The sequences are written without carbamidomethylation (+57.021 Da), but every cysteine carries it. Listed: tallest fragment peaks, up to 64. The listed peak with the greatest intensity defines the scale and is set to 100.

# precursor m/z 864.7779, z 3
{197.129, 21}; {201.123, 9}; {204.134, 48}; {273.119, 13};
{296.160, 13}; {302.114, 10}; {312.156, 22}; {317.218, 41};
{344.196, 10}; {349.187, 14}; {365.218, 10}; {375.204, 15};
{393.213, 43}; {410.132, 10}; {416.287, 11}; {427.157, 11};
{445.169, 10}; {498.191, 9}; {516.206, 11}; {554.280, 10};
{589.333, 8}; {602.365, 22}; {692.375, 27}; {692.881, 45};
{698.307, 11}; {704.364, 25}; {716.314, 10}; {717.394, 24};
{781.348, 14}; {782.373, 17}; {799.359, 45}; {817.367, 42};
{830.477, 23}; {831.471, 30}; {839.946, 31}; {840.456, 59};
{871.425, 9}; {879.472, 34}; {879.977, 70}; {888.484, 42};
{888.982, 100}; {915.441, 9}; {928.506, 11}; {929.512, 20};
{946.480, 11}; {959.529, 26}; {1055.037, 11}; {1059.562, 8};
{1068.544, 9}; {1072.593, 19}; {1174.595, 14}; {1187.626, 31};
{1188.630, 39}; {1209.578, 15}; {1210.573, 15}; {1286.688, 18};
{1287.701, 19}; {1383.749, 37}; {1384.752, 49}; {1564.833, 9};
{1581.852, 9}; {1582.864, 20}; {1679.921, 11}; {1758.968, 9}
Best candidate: SGQGDASLTPPPTPVDLELDWVLGK
Est. probability: 0.99
Modified residues: none | Chemical formula: C116H182N28O39 | Monoisotopic mass: 2591.3119 Da | Mass error: -0.0 ppm | Matched intensity: 69% | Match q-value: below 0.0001 | Measured neutral mass: 2591.312 Da
Assigned peaks:
{197.129, 21} "int(PV)"; {201.123, 9} "int(SL)"; {204.134, 48} "y2"; {273.119, 13} "b3";
{296.160, 13} "int(TPP)"; {302.114, 10} "int(DW)"; {312.156, 22} "int(PVD)"; {317.218, 41} "y3";
{344.196, 10} "unassigned"; {349.187, 14} "unassigned"; {365.218, 10} "unassigned"; {375.204, 15} "unassigned";
{393.213, 43} "int(TPPP)"; {410.132, 10} "unassigned"; {416.287, 11} "y4"; {427.157, 11} "b5-H2O";
{445.169, 10} "b5"; {498.191, 9} "b6-H2O"; {516.206, 11} "b6"; {554.280, 10} "int(PVDLE)";
{589.333, 8} "int(PPPTPV)"; {602.365, 22} "y5"; {692.375, 27} "y12²⁺"; {692.881, 45} "y12²⁺ iso1";
{698.307, 11} "b8-H2O"; {704.364, 25} "unassigned"; {716.314, 10} "b8"; {717.394, 24} "y6";
{781.348, 14} "unassigned"; {782.373, 17} "unassigned"; {799.359, 45} "b9-H2O"; {817.367, 42} "b9";
{830.477, 23} "y7"; {831.471, 30} "unassigned"; {839.946, 31} "y15²⁺"; {840.456, 59} "unassigned";
{871.425, 9} "unassigned"; {879.472, 34} "y16-H2O²⁺"; {879.977, 70} "y16-NH3²⁺"; {888.484, 42} "y16²⁺";
{888.982, 100} "unassigned"; {915.441, 9} "unassigned"; {928.506, 11} "unassigned"; {929.512, 20} "unassigned";
{946.480, 11} "unassigned"; {959.529, 26} "y8"; {1055.037, 11} "unassigned"; {1059.562, 8} "unassigned";
{1068.544, 9} "unassigned"; {1072.593, 19} "y9"; {1174.595, 14} "unassigned"; {1187.626, 31} "y10";
{1188.630, 39} "y10 iso1"; {1209.578, 15} "b13"; {1210.573, 15} "b13 iso1"; {1286.688, 18} "y11";
{1287.701, 19} "y11 iso1"; {1383.749, 37} "y12"; {1384.752, 49} "y12 iso1"; {1564.833, 9} "y14-NH3";
{1581.852, 9} "y14"; {1582.864, 20} "unassigned"; {1679.921, 11} "unassigned"; {1758.968, 9} "unassigned"

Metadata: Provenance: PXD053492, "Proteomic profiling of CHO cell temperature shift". organism=Cricetulus griseus. Sample details: strain: CHO-K1 (monoclonal antibody producing); material: cells; medium: SFM-II; treatment: temperature shift to 31 °C. For digestion, trypsin was used. Run on Orbitrap Eclipse, fragmented with HCD.